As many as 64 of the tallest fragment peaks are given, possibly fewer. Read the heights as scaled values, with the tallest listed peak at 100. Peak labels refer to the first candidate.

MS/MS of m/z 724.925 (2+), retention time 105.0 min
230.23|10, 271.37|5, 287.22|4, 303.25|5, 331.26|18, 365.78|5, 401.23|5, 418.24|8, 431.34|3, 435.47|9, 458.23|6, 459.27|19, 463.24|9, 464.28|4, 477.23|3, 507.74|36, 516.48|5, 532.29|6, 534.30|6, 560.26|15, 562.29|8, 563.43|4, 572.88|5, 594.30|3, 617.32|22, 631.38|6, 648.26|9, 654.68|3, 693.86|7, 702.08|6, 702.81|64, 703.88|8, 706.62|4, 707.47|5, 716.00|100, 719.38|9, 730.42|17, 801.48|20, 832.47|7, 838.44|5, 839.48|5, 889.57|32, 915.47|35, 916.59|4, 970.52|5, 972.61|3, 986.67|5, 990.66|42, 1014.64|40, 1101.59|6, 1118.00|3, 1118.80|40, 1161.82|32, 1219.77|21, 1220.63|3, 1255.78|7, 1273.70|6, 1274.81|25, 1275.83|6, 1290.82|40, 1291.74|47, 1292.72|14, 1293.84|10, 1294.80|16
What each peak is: a1 (303.25) | b1 (331.26) | y3-NH3 (418.24) | a2 (431.34) | y3 (435.47) | b2 (459.27) | y4-H2O (516.48) | a3 (532.29) | y4 (534.30) | b3 (560.26) | b4 (617.32) | y5-NH3 (631.38) | y5 (648.26) | precursor-H2O^2 (716.00) | y6 (719.38) | b5 (730.42) | b6 (801.48) | y7 (832.47) | y8 (889.57) | b7 (915.47) | b7 13C (916.59) | y9-H2O (972.61) | a8 (986.67) | y9 (990.66) | b8 (1014.64) | y10-NH3 (1101.59) | y10 (1118.80) | b9 (1161.82) | b10 (1274.81) | b10 13C (1275.83)
Best candidate: [TMT6plex]-TQTGLANVFLR
Conf.: 0.99
Mods: a TMT 6/10/11-plex tag on the N-terminus | Monoisotopic mass: 1447.8350 Da | Backbone bonds with an ion: 10 of 10 | Species: Paratrimastix pyriformis

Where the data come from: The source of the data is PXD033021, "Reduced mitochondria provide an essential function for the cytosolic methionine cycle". The sample material stems from Paratrimastix pyriformis. Conditions of this sample: material: cells; tmt channels: differential centrifugation subcellular fractions (LOPIT). Enzymatic digestion was performed using trypsin. Instrument: Orbitrap Fusion, CID. Low-resolution MS/MS; allow 0.5 m/z on fragment masses.